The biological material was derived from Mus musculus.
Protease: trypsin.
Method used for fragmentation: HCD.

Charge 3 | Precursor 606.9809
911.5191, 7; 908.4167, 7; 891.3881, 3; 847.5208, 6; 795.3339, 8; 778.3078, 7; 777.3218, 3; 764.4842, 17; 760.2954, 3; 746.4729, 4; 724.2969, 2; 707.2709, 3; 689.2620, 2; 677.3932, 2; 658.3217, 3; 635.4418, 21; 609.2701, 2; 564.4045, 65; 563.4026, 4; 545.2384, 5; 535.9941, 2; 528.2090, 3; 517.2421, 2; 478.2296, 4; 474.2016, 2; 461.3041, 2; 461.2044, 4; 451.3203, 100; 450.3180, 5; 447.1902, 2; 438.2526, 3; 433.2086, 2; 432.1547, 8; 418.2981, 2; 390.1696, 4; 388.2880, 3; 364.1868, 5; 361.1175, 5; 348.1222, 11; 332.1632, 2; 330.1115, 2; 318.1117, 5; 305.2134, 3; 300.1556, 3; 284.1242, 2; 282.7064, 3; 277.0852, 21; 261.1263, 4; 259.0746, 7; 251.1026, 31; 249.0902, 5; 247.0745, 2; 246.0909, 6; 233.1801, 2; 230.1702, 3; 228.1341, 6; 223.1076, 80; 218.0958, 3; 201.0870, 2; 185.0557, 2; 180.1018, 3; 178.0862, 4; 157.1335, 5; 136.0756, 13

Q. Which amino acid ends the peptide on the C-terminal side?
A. Lysine (K)

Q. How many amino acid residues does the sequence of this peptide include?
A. Residue count: 13.

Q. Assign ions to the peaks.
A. immonium Y at 136.0756 | internal EA at 201.0870 | internal NM-CO at 218.0958 | a2 at 223.1076 | internal LN at 228.1341 | internal NM at 246.0909 | internal MD at 247.0745 | internal M[+15.9949]E-CO at 249.0902 | b2 at 251.1026 | internal M[+15.9949]E-H2O at 259.0746 | internal IM[+15.9949] at 261.1263 | internal M[+15.9949]E at 277.0852 | y2^2 at 282.7064 | internal DAI at 300.1556 | cleaved tag at 305.2134 | internal MDA at 318.1117 | internal M[+15.9949]EA-H2O at 330.1115 | internal AIM[+15.9949] at 332.1632 | internal M[+15.9949]EA at 348.1222 | internal NMD at 361.1175 | b3 at 364.1868 | internal IM[+15.9949]E at 390.1696 | internal NMDA at 432.1547 | internal DAIM[+15.9949] at 447.1902 | y1 at 451.3203 | b4-NH3 at 461.2044 | internal LNMD at 474.2016 | b4 at 478.2296 | y2 at 564.4045 | b5 at 609.2701 | y3 at 635.4418 | b6-NH3 at 707.2709 | b6 at 724.2969 | y4-H2O at 746.4729 | y4 at 764.4842 | b7-H2O at 777.3218 | b7-NH3 at 778.3078 | b7 at 795.3339 | y5-CH4SO at 847.5208 | b8-NH3 at 891.3881 | b8 at 908.4167 | y5 at 911.5191

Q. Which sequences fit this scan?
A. SYLNMDAIM[+15.9949]EAIK[+304.2071]
ID confidence: 0.99

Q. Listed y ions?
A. y1, y2, y3, y4 and y5.

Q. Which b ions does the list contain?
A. b2, b3, b4, b5, b6, b7 and b8.